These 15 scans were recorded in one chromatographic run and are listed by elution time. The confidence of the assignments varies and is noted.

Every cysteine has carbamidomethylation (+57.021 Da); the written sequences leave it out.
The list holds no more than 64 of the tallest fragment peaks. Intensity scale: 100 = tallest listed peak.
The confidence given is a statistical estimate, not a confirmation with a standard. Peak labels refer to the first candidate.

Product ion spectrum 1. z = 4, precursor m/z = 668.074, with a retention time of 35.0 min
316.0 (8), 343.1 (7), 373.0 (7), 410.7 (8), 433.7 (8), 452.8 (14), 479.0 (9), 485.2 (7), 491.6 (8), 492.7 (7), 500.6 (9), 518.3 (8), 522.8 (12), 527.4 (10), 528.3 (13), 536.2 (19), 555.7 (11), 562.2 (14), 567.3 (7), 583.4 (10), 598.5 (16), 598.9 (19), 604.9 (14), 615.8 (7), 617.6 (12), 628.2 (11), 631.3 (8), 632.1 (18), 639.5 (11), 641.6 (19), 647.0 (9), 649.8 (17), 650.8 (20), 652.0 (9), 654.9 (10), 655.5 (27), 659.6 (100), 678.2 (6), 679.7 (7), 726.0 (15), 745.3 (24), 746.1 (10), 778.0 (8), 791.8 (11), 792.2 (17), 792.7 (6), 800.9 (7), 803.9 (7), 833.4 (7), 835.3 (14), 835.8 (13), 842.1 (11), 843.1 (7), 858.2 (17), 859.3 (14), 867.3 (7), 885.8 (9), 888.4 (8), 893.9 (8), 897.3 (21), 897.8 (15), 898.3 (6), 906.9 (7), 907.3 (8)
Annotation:
y6: 631.3
y7 +N: 745.3
b11 2+: 536.2
b15 2+: 792.2
y7 isotope: 746.1
Peptide candidates:
- EGHKGSM[+15.9949]ASVAFHLNTQLNNGESPK (very likely)

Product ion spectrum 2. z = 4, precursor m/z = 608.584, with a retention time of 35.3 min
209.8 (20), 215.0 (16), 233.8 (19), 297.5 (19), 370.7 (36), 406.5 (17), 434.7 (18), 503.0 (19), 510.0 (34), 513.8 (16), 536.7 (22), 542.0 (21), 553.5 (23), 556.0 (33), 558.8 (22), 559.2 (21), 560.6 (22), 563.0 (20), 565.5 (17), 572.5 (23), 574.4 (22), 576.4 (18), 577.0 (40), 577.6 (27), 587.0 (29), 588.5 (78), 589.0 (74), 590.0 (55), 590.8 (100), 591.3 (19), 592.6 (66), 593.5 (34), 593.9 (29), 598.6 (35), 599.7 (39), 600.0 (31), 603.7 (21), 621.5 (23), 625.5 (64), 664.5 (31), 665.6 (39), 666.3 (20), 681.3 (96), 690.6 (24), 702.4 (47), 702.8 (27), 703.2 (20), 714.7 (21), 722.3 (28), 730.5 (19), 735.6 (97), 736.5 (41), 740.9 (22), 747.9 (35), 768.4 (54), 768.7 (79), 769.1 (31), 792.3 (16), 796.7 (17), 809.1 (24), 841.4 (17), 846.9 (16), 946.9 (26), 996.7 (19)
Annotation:
y11 2+: 666.3
y17 2+: 996.7
y19 3+ +VI: 735.6
y20 3+ +V: 768.7
b8: 841.4
b15 2+: 846.9
y12 2+ or y6-H2O: 722.3
Peptide candidates:
- KVVITATQM[+15.9949]LDSM[+15.9949]IKNPRPTR (near certain)

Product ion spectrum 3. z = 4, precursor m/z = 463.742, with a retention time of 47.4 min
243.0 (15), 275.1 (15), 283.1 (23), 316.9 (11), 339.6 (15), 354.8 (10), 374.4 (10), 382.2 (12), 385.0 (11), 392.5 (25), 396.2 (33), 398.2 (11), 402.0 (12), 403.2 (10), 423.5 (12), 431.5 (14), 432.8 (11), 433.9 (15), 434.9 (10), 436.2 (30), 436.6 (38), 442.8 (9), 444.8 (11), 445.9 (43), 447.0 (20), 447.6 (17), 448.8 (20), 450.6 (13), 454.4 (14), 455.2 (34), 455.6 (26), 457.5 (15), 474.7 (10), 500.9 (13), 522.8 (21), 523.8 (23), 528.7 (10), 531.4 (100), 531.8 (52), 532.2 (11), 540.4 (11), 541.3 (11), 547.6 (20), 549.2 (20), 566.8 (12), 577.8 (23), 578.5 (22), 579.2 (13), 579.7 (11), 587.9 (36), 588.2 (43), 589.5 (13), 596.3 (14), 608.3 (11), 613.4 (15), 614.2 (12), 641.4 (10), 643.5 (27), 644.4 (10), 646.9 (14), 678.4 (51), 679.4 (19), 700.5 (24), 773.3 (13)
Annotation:
y9 2+: 531.4
y10 2+ +I: 587.9
b4: 436.2
b5 +L: 549.2
b6 +E: 678.4
b7 2+ +I: 396.2
b6 isotope: 679.4
Peptide candidates:
- HQVALEINNSSFLHSR (very likely)

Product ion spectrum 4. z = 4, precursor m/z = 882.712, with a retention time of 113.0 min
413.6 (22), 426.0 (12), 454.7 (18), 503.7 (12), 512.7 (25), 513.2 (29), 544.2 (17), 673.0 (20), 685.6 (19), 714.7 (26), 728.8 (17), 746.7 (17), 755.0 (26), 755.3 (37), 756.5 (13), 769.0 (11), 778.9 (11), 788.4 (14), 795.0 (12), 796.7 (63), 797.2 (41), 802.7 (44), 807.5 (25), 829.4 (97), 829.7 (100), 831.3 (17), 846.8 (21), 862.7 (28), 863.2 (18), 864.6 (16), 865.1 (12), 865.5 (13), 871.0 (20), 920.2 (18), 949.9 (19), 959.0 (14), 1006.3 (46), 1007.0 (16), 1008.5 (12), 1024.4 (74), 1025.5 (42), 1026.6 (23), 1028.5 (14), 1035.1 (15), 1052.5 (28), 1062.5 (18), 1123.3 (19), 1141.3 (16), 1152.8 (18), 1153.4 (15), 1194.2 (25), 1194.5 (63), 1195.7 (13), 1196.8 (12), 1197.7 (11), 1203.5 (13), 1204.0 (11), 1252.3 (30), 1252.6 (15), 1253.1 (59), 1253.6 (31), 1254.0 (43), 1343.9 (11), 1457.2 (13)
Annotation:
y7: 755.3
y8 2+ +A: 413.6
y10 +PT: 1024.4
y10 2+: 512.7
y11 +V: 1123.3
b14 2+: 728.8
b19 2+: 1006.3
b22 2+ +EYT: 1203.5
b22 3+: 802.7
b23 2+ +V: 1253.1
b22-H2O 2+: 1194.2
b21 2+ or y32 3+: 1152.8
y7 isotope: 756.5
y10 isotope: 1025.5
Peptide candidates:
- AVTAHHTVLVSNIIGVERNEYTVPTAPAEDAPR (very likely)

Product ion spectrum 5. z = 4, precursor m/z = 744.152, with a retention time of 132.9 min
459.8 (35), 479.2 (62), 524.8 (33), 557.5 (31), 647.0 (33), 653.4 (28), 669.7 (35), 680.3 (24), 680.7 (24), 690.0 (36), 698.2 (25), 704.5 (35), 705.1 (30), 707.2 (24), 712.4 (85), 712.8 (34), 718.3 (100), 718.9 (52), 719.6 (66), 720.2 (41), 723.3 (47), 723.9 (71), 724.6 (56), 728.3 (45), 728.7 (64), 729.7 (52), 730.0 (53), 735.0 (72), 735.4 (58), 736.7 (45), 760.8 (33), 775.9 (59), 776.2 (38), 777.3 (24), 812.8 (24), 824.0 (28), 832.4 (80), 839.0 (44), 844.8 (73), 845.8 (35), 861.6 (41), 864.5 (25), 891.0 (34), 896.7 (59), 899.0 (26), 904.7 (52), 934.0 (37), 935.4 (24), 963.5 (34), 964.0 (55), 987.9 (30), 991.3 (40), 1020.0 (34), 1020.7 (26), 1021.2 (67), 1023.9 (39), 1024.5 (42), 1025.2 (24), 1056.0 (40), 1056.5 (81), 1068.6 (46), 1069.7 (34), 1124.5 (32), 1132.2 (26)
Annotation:
y13 2+: 775.9
y14 2+ +I: 832.4
y16 2+ +M[+15.9949]D: 964.0
y17 2+ +L: 1020.0
y17 3+: 680.7
y18 2+ +A: 1056.0
b8: 864.5
b9 +A: 935.4
b13 2+: 712.4
Peptide candidates:
- EALKTAHIALM[+15.9949]DIDPTRLEESHIVVR (very likely)

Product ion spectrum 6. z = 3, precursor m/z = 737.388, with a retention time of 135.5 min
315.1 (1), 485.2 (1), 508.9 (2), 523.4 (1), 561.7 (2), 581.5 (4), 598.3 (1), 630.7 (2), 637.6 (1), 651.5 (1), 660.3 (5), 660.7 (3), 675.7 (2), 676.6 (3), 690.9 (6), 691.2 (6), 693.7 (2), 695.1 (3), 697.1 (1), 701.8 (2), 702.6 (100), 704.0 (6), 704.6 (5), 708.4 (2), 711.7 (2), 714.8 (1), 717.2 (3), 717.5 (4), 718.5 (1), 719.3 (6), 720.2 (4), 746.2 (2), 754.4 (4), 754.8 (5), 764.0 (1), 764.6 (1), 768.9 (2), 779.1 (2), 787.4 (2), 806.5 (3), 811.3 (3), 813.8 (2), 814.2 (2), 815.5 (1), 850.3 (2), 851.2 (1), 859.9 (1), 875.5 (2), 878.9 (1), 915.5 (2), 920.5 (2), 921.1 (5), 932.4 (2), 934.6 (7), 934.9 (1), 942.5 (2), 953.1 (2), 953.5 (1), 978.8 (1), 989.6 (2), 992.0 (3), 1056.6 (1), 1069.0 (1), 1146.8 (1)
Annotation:
y13 2+: 690.9
y14 2+ +K: 754.8
y16 2+ +QI: 875.5
b6: 702.6
Peptide candidates:
- TVFLQIKNTSDKDMSGLQGK (very likely)

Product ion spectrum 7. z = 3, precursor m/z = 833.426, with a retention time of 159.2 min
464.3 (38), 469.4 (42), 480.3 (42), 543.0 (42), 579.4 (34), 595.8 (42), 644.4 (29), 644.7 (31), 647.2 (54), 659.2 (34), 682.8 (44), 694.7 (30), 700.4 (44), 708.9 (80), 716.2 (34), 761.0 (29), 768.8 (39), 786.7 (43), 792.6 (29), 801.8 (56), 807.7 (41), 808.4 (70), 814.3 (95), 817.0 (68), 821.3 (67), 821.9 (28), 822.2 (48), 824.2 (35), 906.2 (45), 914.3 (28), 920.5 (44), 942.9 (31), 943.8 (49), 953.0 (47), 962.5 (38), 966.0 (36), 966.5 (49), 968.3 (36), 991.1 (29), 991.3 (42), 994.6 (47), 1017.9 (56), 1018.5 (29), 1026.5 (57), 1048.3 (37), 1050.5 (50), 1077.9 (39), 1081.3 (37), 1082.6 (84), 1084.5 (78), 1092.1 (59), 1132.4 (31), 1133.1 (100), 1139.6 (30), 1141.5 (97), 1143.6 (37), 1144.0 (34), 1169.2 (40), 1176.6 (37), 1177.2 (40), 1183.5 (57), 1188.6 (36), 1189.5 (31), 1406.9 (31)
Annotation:
y4: 464.3
y5 +D: 579.4
y7 +QT: 808.4
y8 +C: 968.3
y9 +N: 1082.6
y13 2+: 768.8
b7: 792.6
b9 +GI: 962.5
b11 +IL: 1188.6
b13 2+ +EV: 708.9
b18 2+: 1017.9
b20 2+ +FV: 1141.5
b21 2+ +A: 1176.6
b11 isotope: 1189.5
Peptide candidates:
- TKIDGNYGIILEVNCQTDFVAK (near certain)

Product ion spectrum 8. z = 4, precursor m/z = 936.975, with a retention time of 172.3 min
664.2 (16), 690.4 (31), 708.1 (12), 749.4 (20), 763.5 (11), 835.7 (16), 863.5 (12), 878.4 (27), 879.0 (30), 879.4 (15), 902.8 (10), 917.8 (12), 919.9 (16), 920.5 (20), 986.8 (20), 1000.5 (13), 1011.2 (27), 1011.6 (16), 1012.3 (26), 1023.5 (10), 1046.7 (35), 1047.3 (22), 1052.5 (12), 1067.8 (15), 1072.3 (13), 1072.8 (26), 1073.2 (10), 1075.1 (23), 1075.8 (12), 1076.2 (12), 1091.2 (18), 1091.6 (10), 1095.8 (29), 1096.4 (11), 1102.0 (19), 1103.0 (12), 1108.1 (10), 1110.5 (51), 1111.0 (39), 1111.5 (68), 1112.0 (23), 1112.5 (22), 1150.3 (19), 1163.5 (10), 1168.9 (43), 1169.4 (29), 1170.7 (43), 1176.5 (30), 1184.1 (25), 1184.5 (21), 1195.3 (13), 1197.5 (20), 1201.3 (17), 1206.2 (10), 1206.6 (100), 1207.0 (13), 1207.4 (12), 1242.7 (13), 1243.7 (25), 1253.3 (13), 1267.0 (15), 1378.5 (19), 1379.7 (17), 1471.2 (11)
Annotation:
y17 2+: 1075.1
y18 2+ +A: 1111.0
y19 2+ +F: 1184.1
y26 3+: 1046.7
y29 3+ +GYF: 1168.9
y30 3+ +L: 1206.6
b12: 1378.5
b13 2+ +F: 763.5
b15 2+ +AE: 863.5
Peptide candidates:
- KLGYFVTESSEHFAEYTPWFIKPGREDLIER (very likely)

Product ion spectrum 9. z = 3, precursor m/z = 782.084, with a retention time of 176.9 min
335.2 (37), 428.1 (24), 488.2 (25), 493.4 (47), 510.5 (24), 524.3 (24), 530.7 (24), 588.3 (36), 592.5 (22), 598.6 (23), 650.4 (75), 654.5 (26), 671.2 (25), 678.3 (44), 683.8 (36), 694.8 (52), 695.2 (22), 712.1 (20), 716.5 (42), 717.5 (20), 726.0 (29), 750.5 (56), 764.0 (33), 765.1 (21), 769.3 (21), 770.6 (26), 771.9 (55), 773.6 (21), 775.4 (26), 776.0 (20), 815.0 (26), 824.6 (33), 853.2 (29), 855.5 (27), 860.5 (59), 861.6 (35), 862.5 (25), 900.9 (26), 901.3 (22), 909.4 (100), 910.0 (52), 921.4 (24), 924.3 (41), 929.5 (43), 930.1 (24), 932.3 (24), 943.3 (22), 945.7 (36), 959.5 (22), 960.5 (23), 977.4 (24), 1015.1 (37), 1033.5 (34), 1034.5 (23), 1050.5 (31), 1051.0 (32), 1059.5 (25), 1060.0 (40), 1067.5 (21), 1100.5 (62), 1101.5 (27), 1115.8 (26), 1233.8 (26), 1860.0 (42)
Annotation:
y6: 588.3
y8 +GA: 716.5
y9 +G: 773.6
y10 +S: 860.5
y19 2+: 909.4
y20 2+ +T: 959.5
y22 2+ +IS: 1060.0
b13 2+: 678.3
b16 2+ +ESG: 815.0
b19 2+ +GAT: 929.5
b22 2+ +LGA: 1050.5
b5-H2O: 510.5
y8 isotope: 717.5
y10 isotope: 861.6
Peptide candidates:
- LIISTPDLNAIM[+15.9949]GESGGATLGAVK (very likely)

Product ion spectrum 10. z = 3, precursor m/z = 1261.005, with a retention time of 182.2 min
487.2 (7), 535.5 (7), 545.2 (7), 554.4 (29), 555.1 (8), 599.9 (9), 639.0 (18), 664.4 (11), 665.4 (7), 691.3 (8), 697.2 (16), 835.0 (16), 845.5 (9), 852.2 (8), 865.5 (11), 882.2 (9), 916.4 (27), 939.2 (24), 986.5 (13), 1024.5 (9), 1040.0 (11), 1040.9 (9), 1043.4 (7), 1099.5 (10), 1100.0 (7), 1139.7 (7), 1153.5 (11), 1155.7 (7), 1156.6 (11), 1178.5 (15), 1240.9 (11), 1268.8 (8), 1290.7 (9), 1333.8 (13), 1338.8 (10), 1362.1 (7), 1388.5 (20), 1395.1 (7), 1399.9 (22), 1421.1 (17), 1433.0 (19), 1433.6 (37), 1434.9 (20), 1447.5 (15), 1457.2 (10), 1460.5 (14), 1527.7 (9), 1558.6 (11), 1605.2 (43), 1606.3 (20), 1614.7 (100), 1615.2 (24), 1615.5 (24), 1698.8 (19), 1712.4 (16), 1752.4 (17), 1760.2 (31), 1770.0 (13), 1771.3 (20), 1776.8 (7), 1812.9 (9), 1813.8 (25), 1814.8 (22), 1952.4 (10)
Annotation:
y5: 554.4
y11: 1153.5
y14 +NM[+15.9949]I: 1527.7
y28 2+: 1433.6
b8: 845.5
b9 +A: 916.4
b12 +PAA: 1155.7
b13 +I: 1268.8
b22 2+: 1099.5
b32 2+: 1614.7
b34 2+ +PV: 1712.4
y20-H2O 2+: 1040.0
b27-H2O 2+: 1362.1
b32-H2O 2+: 1605.2
b35-H2O 2+: 1760.2
y17 or b18: 1812.9
Peptide candidates:
- SKTIATENAPAAIGPYVQGVDLGNM[+15.9949]IITSGQIPVNPK (very likely)

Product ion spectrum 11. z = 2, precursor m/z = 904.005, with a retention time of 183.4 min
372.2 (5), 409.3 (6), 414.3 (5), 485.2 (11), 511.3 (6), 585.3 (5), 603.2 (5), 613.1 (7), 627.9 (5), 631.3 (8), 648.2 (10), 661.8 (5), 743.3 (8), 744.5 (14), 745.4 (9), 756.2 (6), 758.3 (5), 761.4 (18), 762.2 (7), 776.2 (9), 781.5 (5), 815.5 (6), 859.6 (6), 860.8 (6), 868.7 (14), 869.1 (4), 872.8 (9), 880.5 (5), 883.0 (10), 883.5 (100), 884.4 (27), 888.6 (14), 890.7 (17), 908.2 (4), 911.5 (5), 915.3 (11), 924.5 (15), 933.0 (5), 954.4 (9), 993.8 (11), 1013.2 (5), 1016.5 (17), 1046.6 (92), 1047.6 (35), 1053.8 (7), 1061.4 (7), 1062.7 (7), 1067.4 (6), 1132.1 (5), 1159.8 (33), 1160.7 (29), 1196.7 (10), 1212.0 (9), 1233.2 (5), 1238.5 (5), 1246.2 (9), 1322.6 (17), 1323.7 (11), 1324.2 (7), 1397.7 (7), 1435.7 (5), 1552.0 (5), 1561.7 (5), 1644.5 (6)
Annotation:
y8: 883.5
y9 +Y: 1046.6
y10 +L: 1159.8
y11 +Y: 1322.6
y11 2+: 661.8
y12 +L: 1435.7
y13 2+ +D: 776.2
b4: 372.2
b5 +L: 485.2
b6 +Y: 648.2
b7 +L: 761.4
b8 +Y: 924.5
b14: 1561.7
b6-NH3: 631.3
b7-H2O: 743.3
b7-NH3: 744.5
b7-NH3 isotope: 745.4
y8 isotope: 884.4
y9 isotope: 1047.6
y10 isotope: 1160.7
y11 isotope: 1323.7
Peptide candidates:
- NAADLYLYPNTLIVVK (very likely)

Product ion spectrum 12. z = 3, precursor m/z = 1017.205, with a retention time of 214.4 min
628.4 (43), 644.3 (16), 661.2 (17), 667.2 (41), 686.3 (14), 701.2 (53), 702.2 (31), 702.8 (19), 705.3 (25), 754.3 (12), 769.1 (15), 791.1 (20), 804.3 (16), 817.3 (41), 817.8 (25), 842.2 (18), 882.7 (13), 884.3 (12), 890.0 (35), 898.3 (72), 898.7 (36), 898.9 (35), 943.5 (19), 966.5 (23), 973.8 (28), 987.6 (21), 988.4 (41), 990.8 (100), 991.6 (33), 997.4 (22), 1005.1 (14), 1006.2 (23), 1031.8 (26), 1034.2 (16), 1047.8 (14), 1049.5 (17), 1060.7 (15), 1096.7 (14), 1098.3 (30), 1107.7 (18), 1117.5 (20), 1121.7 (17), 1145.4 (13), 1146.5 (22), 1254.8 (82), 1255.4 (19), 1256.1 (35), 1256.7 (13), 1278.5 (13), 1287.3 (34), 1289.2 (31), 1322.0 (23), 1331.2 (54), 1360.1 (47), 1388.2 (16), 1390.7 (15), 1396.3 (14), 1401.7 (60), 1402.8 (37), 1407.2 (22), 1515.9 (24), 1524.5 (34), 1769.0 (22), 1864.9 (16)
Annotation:
y7: 661.2
y9 +GV: 817.3
y11 +GL: 987.6
y14 +PGI: 1254.8
y15 +F: 1401.7
y15 2+: 701.2
b15 2+: 898.3
b18 2+ +PGI: 1031.8
b19 2+ +G: 1060.7
b20 2+ +L: 1117.5
b21 2+ +G: 1145.4
b24 2+ +VIA: 1287.3
b25 2+ +S: 1331.2
y7-NH3: 644.3
y25-H2O 2+: 1256.7
b17-H2O 2+: 966.5
y15 isotope: 1402.8
Peptide candidates:
- DKIYPIAQCNNAFIFPGIGLGVIASGASR (very likely)

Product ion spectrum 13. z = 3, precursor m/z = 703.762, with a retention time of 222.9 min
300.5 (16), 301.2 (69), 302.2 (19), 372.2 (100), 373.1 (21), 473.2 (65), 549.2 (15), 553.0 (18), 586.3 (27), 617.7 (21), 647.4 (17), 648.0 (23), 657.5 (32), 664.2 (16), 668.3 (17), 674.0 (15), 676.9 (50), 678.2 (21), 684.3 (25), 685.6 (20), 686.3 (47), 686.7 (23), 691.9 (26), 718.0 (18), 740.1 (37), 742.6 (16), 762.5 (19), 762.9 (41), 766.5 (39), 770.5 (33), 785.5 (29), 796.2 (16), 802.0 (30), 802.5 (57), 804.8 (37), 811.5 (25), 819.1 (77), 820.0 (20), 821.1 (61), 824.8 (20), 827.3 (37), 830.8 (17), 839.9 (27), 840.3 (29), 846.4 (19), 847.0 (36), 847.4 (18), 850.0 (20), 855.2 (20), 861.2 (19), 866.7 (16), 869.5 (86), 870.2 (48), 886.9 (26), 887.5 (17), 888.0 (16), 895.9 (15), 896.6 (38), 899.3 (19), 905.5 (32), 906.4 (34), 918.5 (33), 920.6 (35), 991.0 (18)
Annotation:
y3 +PGK: 301.2
y4 +A: 372.2
y5 +T: 473.2
y6 +L: 586.3
y15 2+: 742.6
y20 2+: 991.0
b15 2+: 762.9
b16 2+ +L: 819.1
b17 2+ +T: 869.5
b18 2+ +A: 905.5
y4 isotope: 373.1
Peptide candidates:
- KIVVSVAADIMALVLLTAPGK (very likely)

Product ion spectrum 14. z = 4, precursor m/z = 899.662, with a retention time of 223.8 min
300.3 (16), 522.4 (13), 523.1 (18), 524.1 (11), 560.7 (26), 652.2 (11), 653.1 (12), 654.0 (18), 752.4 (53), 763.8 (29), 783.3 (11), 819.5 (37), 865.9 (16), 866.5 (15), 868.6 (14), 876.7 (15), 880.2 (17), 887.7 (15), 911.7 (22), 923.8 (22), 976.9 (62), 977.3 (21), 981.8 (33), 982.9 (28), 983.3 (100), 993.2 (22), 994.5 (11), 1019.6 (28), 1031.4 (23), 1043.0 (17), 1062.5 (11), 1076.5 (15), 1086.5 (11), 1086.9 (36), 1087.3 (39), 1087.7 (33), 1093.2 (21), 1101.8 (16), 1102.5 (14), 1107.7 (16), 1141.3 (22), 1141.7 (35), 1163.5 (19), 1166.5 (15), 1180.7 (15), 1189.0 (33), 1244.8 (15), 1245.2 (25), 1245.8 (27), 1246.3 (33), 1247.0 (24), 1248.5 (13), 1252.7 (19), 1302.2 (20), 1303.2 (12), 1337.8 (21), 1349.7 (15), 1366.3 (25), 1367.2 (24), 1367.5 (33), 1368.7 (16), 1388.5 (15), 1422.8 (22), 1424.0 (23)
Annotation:
y4: 522.4
y6 +TE: 752.4
y8 +EL: 994.5
y9 +I: 1107.7
y15 2+: 911.7
y16 2+ +Y: 993.2
b10: 1246.3
b15 2+: 923.8
b17 2+ +DY: 1062.5
b20 2+ +HDL: 1245.2
b22 2+ +IE: 1366.3
b23 2+ +L: 1422.8
b28 3+: 1141.3
Peptide candidates:
- HNPEFTMM[+15.9949]ELYMAYADYHDLIELTESLFR (long shot)
- HNPEFTMMELYM[+15.9949]AYADYHDLIELTESLFR (long shot)
- HNPEFTM[+15.9949]MELYMAYADYHDLIELTESLFR (long shot)

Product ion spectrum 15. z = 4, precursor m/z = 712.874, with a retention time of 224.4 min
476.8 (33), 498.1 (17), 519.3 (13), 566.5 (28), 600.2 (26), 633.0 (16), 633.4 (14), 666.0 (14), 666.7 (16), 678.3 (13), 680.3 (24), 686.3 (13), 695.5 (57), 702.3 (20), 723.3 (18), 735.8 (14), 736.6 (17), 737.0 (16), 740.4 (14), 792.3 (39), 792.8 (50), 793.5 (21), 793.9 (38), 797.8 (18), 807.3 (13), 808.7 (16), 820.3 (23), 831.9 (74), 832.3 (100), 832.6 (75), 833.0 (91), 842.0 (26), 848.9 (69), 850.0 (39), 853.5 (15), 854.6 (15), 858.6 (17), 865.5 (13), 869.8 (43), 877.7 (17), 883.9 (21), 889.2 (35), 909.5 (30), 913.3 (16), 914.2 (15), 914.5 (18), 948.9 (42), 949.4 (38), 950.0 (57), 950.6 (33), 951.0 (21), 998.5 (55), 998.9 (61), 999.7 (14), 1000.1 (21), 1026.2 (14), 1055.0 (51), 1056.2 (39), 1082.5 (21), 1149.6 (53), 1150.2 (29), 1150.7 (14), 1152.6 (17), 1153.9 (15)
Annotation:
y4: 519.3
y12 2+: 792.8
y13 2+ +L: 848.9
y15 2+ +AE: 948.9
y16 2+ +V: 998.9
y17 2+ +I: 1055.0
y21 3+: 831.9
y22 3+ +N: 869.8
b8: 740.4
b9 +I: 853.5
b12 +VAE: 1152.6
b8-NH3: 723.3
Peptide candidates:
- AIGNPVSTIVAELLDFFLEYHKDEK (near certain)

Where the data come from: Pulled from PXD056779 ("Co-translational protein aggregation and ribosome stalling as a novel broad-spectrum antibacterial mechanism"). Material from Escherichia coli was analysed. Conditions of this sample: material: cells. Digestion protease: trypsin. The instrument used was LTQ Orbitrap Elite. Fragment tolerance: 0.5 m/z.